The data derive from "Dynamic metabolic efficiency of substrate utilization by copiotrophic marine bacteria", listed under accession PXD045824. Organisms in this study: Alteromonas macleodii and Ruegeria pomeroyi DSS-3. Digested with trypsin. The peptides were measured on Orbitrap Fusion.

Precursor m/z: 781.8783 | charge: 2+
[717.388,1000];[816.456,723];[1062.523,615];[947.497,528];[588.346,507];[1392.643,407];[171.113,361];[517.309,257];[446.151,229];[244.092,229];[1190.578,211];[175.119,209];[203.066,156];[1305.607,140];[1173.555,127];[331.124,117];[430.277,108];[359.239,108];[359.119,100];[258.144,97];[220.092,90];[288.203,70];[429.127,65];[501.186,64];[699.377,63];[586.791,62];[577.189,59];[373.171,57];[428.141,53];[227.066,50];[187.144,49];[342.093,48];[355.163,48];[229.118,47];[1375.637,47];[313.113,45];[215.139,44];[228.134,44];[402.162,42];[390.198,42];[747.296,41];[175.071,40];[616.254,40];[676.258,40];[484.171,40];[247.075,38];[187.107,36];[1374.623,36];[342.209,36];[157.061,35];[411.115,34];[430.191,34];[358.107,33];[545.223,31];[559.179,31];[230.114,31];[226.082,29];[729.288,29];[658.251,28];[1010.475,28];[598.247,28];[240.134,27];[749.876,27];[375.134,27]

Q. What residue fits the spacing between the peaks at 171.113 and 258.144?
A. Delta = 87.031; match: serine (S) (residue mass 87.032).

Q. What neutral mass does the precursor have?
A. The m/z less the proton mass (1.00728), all multiplied by 2, is 1561.742 Da.

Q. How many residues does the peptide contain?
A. It has 15 residues.

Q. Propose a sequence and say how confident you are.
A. AVSDQDMVEASAALR
Certainty: 0.99

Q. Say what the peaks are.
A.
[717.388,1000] y7;[816.456,723] y8;[1062.523,615] y10;[947.497,528] y9;[588.346,507] y6;[1392.643,407] y13;[171.113,361] b2;[517.309,257] y5;[446.151,229] internal SDQD;[244.092,229] internal DQ;[1190.578,211] y11;[175.119,209] y1;[203.066,156] internal SD;[1305.607,140] y12;[1173.555,127] y11-NH3;[331.124,117] internal SDQ;[430.277,108] y4;[359.239,108] y3;[359.119,100] internal DQD;[258.144,97] b3;[220.092,90] unknown;[288.203,70] y2;[429.127,65] unknown;[501.186,64] unknown;[699.377,63] y7-H2O;[586.791,62] y11-H2O++;[577.189,59] unknown;[373.171,57] b4;[428.141,53] unknown;[227.066,50] unknown;[187.144,49] unknown;[342.093,48] unknown;[355.163,48] b4-H2O;[229.118,47] internal VE;[1375.637,47] y13-H2O M+1;[313.113,45] internal SDQ-H2O;[215.139,44] unknown;[228.134,44] unknown;[402.162,42] unknown;[390.198,42] unknown;[747.296,41] b7;[175.071,40] internal SD-CO;[616.254,40] b6;[676.258,40] unknown;[484.171,40] unknown;[247.075,38] internal DM;[187.107,36] internal VS;[1374.623,36] y13-H2O;[342.209,36] unknown;[157.061,35] unknown;[411.115,34] unknown;[430.191,34] internal VSDQ;[358.107,33] unknown;[545.223,31] unknown;[559.179,31] unknown;[230.114,31] internal ASA;[226.082,29] unknown;[729.288,29] b7-H2O;[658.251,28] unknown;[1010.475,28] unknown;[598.247,28] b6-H2O;[240.134,27] b3-H2O;[749.876,27] unknown;[375.134,27] internal QDM

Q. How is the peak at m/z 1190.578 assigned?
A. m/z 1190.578 is identified as y11, representing the last 11 residues (QDMVEASAALR), charge 1+.

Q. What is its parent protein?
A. Transcriptional regulator, MarR family (SPOA0452, Q5LLB8, Ruegeria pomeroyi), residues 130 to 144.

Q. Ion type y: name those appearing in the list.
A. y1, y2, y3, y4, y5, y6, y7, y8, y9, y10, y11, y12 and y13.

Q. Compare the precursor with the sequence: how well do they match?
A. Compared with the calculated m/z (781.8776), the error amounts to +0.9 ppm.